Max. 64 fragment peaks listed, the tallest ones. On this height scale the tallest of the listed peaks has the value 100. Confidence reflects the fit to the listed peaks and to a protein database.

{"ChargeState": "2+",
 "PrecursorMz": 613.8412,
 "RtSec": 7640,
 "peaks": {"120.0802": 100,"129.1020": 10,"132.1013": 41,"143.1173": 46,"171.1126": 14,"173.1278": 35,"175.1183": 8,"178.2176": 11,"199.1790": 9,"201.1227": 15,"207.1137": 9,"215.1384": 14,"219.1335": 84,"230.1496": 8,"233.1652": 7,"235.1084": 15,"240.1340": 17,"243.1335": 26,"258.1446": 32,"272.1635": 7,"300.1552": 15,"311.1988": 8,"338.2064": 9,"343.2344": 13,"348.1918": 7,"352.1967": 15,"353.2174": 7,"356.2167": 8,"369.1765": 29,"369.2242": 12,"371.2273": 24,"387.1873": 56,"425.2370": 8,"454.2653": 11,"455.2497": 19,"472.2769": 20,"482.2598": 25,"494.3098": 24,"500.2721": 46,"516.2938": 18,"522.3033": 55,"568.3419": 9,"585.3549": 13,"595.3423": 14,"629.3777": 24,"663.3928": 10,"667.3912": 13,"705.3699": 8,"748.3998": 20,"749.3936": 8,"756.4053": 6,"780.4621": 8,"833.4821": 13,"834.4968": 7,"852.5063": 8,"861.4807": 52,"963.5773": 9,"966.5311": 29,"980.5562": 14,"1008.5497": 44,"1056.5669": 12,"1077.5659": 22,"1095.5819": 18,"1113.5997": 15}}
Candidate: GITLHPELFSI
Confidence: 99%
Theoretical neutral mass: 1225.6707 Da | Precursor error: -2.3 ppm | Order not shown by the fragments: G1-I2, L4-H5, P6-E7
Fragment annotation:
| m/z | ion |
|---|---|
| 132.1013 | y(1) |
| 219.1335 | y(2) |
| 1056.5669 | y(9) |
| 171.1126 | b(2) |
| 272.1635 | b(3) |
| 522.3033 | b(5) |
| 748.3998 | b(7) |
| 861.4807 | b(8) |
| 1008.5497 | b(9) |
| 1095.5819 | b(10) |
| 201.1227 | y(2)-18 |
| 348.1918 | y(3)-18 |
| 1077.5659 | b(10)-18 |
| 143.1173 | a(2) |
| 494.3098 | a(5) |
| 833.4821 | a(8) |
| 980.5562 | a(9) |
| 207.1137 | internal FS-28 |
| 215.1384 | internal IT |
| 235.1084 | internal FS |
| 243.1335 | internal EL |
| 352.1967 | internal TLH |
| 120.0802 | imm(F) |

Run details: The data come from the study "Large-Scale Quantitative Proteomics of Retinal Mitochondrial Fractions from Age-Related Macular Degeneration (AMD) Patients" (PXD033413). Sampled organism(s): Homo sapiens. The sample: material: retinal pigment epithelium, organelle-enriched fraction; clinical group: no AMD (Minnesota Grading System stage 1). The digesting enzyme was trypsin. The mass spectrometer used for acquisition was Orbitrap Fusion Lumos.